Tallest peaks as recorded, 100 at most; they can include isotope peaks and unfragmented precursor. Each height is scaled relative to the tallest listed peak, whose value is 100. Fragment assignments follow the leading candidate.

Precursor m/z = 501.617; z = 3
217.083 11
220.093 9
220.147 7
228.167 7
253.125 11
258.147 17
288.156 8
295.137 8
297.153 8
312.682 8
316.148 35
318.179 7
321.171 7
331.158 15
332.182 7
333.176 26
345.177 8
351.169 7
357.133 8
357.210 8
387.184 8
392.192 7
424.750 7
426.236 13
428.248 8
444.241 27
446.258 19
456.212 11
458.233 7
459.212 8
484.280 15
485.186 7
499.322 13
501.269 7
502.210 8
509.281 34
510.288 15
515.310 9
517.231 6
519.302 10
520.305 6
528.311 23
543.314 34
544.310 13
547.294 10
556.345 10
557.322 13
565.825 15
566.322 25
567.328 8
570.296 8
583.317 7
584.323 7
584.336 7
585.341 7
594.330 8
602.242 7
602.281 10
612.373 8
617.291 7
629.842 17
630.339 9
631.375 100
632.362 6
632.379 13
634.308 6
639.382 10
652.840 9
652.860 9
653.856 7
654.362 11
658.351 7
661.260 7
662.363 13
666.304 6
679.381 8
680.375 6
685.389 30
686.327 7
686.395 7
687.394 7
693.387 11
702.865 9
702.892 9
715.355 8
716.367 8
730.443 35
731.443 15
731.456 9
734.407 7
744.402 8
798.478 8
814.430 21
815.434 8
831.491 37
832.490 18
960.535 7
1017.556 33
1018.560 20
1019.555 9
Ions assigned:
  333.176 y3 +GEK
  446.258 y4 +L
  631.375 y6 +GK
  730.443 y7 +V
  831.491 y8 +T
  960.535 y9 +E
  1017.556 y10 +G
  509.281 y10²⁺
  565.825 y11²⁺ +I
  652.860 y13²⁺ +SS
  543.314 b6
  258.147 y2-H2O
  316.148 y3-NH3
  428.248 y4-H2O
  556.345 y5-H2O
  557.322 y5-NH3
  357.210 y7-NH3²⁺
  693.387 y14-H2O²⁺
  288.156 int SSI
  345.177 int SSIG
  387.184 int SIGE
  632.379 y6 iso1
  731.443 y7 iso1
  832.490 y8 iso1
  1018.560 y10 iso1
  1019.555 y10 iso2
First choice: VVSSIGETVGKLGEK
Confidence: high, 99%
Alternatives: none in contention
Chemical formula: C65H115N17O23
Calculated mass: 1501.8352 Da
Intensity explained: 43%
Cleavages seen: 9 of 14
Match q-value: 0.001
Source protein: Seed biotin-containing protein SBP65 (LOC101504303, A0A1S2XET4)
Location: 492-506
Organism: Cicer arietinum
Neutral mass: 1501.829 Da
Cleavage: one end was not made by the enzyme

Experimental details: Measured on timsTOF Pro.